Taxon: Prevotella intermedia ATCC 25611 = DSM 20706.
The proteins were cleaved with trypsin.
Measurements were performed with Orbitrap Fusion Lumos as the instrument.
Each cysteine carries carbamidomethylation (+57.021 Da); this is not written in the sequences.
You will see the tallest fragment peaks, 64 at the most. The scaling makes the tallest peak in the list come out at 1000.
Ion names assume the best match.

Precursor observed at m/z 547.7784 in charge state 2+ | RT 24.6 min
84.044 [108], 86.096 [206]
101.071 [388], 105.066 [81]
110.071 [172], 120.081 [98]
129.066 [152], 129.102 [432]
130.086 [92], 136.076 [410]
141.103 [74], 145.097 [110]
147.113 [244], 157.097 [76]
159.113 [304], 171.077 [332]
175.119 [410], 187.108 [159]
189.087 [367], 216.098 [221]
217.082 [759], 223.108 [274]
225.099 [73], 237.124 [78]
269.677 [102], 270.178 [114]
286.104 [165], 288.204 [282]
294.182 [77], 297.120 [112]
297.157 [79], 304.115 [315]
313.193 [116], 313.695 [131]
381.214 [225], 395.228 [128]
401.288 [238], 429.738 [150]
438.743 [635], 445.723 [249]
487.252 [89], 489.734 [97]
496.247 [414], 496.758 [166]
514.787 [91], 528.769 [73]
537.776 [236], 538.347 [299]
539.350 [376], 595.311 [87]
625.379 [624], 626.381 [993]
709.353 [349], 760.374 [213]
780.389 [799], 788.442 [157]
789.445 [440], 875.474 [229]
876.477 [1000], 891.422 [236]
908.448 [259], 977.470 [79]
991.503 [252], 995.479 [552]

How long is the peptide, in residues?
10 residues in total.

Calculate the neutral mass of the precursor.
1093.542 Da, found by subtracting 1.00728 from the m/z and multiplying the difference by 2.

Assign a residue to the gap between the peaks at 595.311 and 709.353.
Difference 114.042, in line with asparagine (N) (residue mass 114.043).

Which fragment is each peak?
imm(Q-NH3) = 84.04; imm(Q) = 101.07; imm(F) = 120.08; y(1)-H2O+ = 129.10; y(1)-NH3+ = 130.09; y(1)+ = 147.11; a(2)+ = 159.11; b(2)+ = 187.11; y(2)+ = 294.18; b(3)-H2O+ = 297.16; y(3)+ = 381.21; y(8)-H2O++ = 445.72; y(9)-NH3++ = 489.73; y(5)+ = 595.31; y(6)+ = 709.35; y(7)+ = 780.39; y(8)-NH3+ = 891.42; y(8)+ = 908.45; y(9)-H2O+ = 977.47; y(9)+ = 995.48

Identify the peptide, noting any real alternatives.
VSQANVDSFK
Probability: 99%

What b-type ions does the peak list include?
b2.